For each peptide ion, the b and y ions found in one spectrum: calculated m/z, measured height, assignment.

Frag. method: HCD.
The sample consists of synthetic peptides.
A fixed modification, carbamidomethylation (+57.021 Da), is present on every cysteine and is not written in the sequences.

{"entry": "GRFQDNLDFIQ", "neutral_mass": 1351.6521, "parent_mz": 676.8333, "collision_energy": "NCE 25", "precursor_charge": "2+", "mass": [147.076, 214.130, 260.160, 407.229, 473.723, 489.257, 522.256, 547.257, 603.799, 604.284, 718.327, 831.411, 946.438, 1093.506, 1206.590], "RelativeIntensity": [81.0, 2.0, 32.0, 5.0, 11.0, 4.0, 3.0, 22.0, 10.0, 9.0, 4.0, 11.0, 41.0, 94.0, 100.0], "ion": ["y1", "b2", "y2", "y3", "b8(2+)", "b4", "y4", "b9(2+)", "b10(2+)", "b5", "b6", "b7", "b8", "b9", "b10"]}

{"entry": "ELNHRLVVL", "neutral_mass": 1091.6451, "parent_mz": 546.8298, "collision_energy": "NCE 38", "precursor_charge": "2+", "mass": [132.102, 231.170, 243.134, 325.672, 382.214, 425.767, 431.748, 481.283, 494.236, 599.424, 650.337, 736.483, 763.421, 850.526, 862.489, 961.558], "RelativeIntensity": [29.2, 33.3, 18.1, 65.3, 70.8, 4.2, 38.9, 6.9, 6.9, 33.3, 47.2, 52.8, 29.2, 100.0, 44.4, 8.3], "ion": ["y1", "y2", "b2", "b5(2+)", "b6(2+)", "y7(2+)", "b7(2+)", "b8(2+)", "b4", "y5", "b5", "y6", "b6", "y7", "b7", "b8"]}

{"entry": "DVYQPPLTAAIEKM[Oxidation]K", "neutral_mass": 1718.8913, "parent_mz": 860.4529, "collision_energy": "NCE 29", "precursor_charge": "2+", "mass": [147.113, 215.103, 294.148, 378.166, 422.243, 506.225, 551.286, 559.318, 607.844, 735.407, 753.405, 806.444, 907.492, 1020.576, 1117.629, 1214.681, 1342.740], "RelativeIntensity": [5.0, 18.0, 4.0, 19.0, 3.0, 5.0, 4.0, 4.0, 91.0, 4.0, 3.0, 5.0, 5.0, 3.0, 15.0, 100.0, 2.0], "ion": ["y1", "b2", "y2", "b3", "y3", "b4", "y4", "y10(2+)", "y11(2+)", "y6", "y13(2+)", "y7", "y8", "y9", "y10", "y11", "y12"]}

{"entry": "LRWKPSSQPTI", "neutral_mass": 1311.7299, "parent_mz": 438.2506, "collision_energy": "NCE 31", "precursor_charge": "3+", "mass": [132.102, 233.150, 270.192, 292.687, 330.202, 341.213, 384.729, 428.245, 456.272, 492.275, 540.801, 584.367, 591.325, 681.419, 768.452, 855.484, 983.542], "RelativeIntensity": [100.0, 16.1, 50.5, 10.8, 7.5, 24.7, 11.8, 48.4, 32.3, 92.5, 10.8, 90.3, 12.9, 5.4, 6.5, 8.6, 23.7], "ion": ["y1", "y2", "b2", "b4(2+)", "y3", "b5(2+)", "b6(2+)", "b7(2+)", "b3", "b8(2+)", "b9(2+)", "b4", "b10(2+)", "b5", "b6", "b7", "b8"]}

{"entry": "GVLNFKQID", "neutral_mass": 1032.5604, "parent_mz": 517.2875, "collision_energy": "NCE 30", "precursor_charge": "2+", "mass": [134.045, 157.097, 247.129, 270.181, 375.187, 384.224, 394.227, 439.243, 503.282, 531.293, 650.351, 659.388, 764.394, 787.446, 877.478, 900.530], "RelativeIntensity": [52.0, 66.0, 28.0, 31.0, 25.0, 12.0, 5.0, 16.0, 65.0, 13.0, 59.0, 18.0, 90.0, 100.0, 47.0, 5.0], "ion": ["y1", "b2", "y2", "b3", "y3", "b4", "b7(2+)", "y7(2+)", "y4", "b5", "y5", "b6", "y6", "b7", "y7", "b8"]}

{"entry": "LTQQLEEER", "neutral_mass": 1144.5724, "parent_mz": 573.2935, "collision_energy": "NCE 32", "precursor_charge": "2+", "mass": [175.119, 215.139, 304.162, 338.169, 343.198, 402.198, 433.204, 466.228, 471.256, 516.751, 562.247, 584.340, 675.331, 803.389, 931.448, 1032.496], "RelativeIntensity": [21.0, 30.0, 38.0, 4.0, 4.0, 2.0, 39.0, 7.0, 11.0, 8.0, 80.0, 2.0, 100.0, 96.0, 70.0, 25.0], "ion": ["y1", "b2", "y2", "y5(2+)", "b3", "y6(2+)", "y3", "y7(2+)", "b4", "y8(2+)", "y4", "b5", "y5", "y6", "y7", "y8"]}

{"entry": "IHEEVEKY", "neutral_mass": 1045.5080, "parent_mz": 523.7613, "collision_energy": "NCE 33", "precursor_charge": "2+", "mass": [182.081, 251.150, 310.176, 380.193, 439.219, 467.219, 509.235, 538.287, 608.304, 667.330, 737.346, 796.372, 865.441, 933.431], "RelativeIntensity": [25.0, 78.0, 37.0, 27.0, 10.0, 100.0, 29.0, 5.0, 30.0, 9.0, 31.0, 42.0, 3.0, 10.0], "ion": ["y1", "b2", "y2", "b3", "y3", "y7(2+)", "b4", "y4", "b5", "y5", "b6", "y6", "b7", "y7"]}

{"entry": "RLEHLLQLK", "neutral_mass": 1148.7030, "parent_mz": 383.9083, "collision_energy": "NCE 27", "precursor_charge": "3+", "mass": [147.113, 260.197, 268.651, 270.192, 307.715, 325.193, 376.245, 381.735, 388.255, 399.235, 445.764, 501.340, 536.294, 614.424, 649.378, 751.482, 762.462, 890.521], "RelativeIntensity": [24.0, 22.0, 55.0, 7.0, 4.0, 38.0, 8.0, 29.0, 12.0, 65.0, 56.0, 57.0, 100.0, 31.0, 19.0, 2.0, 21.0, 7.0], "ion": ["y1", "y2", "b4(2+)", "b2", "y5(2+)", "b5(2+)", "y6(2+)", "b6(2+)", "y3", "b3", "b7(2+)", "y4", "b4", "y5", "b5", "y6", "b6", "b7"]}

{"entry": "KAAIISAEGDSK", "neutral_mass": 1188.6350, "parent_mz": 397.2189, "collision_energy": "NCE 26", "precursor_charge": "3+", "mass": [147.113, 200.139, 234.145, 271.176, 292.692, 303.640, 347.156, 349.172, 384.261, 406.193, 497.345, 535.236, 584.377, 606.273, 655.414, 693.305], "RelativeIntensity": [7.0, 2.0, 49.0, 6.0, 2.0, 4.0, 3.0, 5.0, 100.0, 47.0, 37.0, 62.0, 13.0, 43.0, 10.0, 62.0], "ion": ["y1", "b2", "y2", "b3", "b6(2+)", "y6(2+)", "y7(2+)", "y3", "b4", "y4", "b5", "y5", "b6", "y6", "b7", "y7"]}

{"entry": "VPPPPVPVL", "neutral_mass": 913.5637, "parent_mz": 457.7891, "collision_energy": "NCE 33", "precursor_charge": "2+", "mass": [132.102, 197.128, 231.170, 294.181, 328.223, 391.234, 488.287, 587.355, 621.397, 684.408, 718.450, 783.476], "RelativeIntensity": [20.0, 26.0, 5.0, 14.0, 13.0, 42.0, 32.0, 100.0, 4.0, 8.0, 4.0, 5.0], "ion": ["y1", "b2", "y2", "b3", "y3", "b4", "b5", "b6", "y6", "b7", "y7", "b8"]}

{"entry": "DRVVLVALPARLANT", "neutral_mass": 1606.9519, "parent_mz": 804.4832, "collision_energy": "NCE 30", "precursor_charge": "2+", "mass": [120.066, 234.108, 272.135, 371.204, 470.272, 583.356, 595.872, 652.414, 682.425, 687.933, 742.421, 744.954, 746.970, 753.462, 855.505, 866.546, 926.542, 1025.610, 1138.694, 1237.763, 1336.831], "RelativeIntensity": [1.0, 2.0, 8.0, 2.0, 1.0, 2.0, 9.0, 2.0, 4.0, 5.0, 10.0, 14.0, 100.0, 4.0, 4.0, 14.0, 9.0, 5.0, 5.0, 4.0, 6.0], "ion": ["y1", "y2", "b2", "b3", "b4", "b5", "b11(2+)", "b12(2+)", "b6", "b13(2+)", "y7", "b14(2+)", "y14(2+)", "b7", "y8", "b8", "y9", "y10", "y11", "y12", "y13"]}

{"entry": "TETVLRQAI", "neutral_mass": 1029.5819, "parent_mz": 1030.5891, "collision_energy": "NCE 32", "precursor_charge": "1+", "mass": [231.098, 331.198, 332.145, 431.214, 487.299, 544.298, 600.383, 699.451, 700.399, 800.499, 828.457, 899.495, 929.541], "RelativeIntensity": [13.0, 4.0, 36.0, 28.0, 15.0, 9.0, 10.0, 9.0, 80.0, 100.0, 18.0, 20.0, 9.0], "ion": ["b2", "y3", "b3", "b4", "y4", "b5", "y5", "y6", "b6", "y7", "b7", "b8", "y8"]}

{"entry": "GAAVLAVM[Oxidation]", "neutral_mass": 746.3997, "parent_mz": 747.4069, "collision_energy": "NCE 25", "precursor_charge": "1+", "mass": [166.053, 265.122, 299.171, 336.159, 412.255, 449.243, 483.293, 548.311, 582.361], "RelativeIntensity": [41.0, 16.0, 10.0, 37.0, 26.0, 30.0, 100.0, 6.0, 86.0], "ion": ["y1", "y2", "b4", "y3", "b5", "y4", "b6", "y5", "b7"]}

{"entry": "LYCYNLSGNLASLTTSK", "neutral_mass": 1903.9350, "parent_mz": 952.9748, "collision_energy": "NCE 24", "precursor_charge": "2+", "mass": [147.113, 277.155, 335.193, 436.240, 437.185, 636.356, 707.393, 814.901, 820.477, 827.376, 896.433, 991.542, 1078.574, 1191.658, 1305.701, 1468.764], "RelativeIntensity": [9.0, 11.0, 10.0, 18.0, 35.0, 17.0, 14.0, 38.0, 10.0, 22.0, 17.0, 32.0, 100.0, 36.0, 62.0, 35.0], "ion": ["y1", "b2", "y3", "y4", "b3", "y6", "y7", "y15(2+)", "y8", "b6", "y16(2+)", "y10", "y11", "y12", "y13", "y14"]}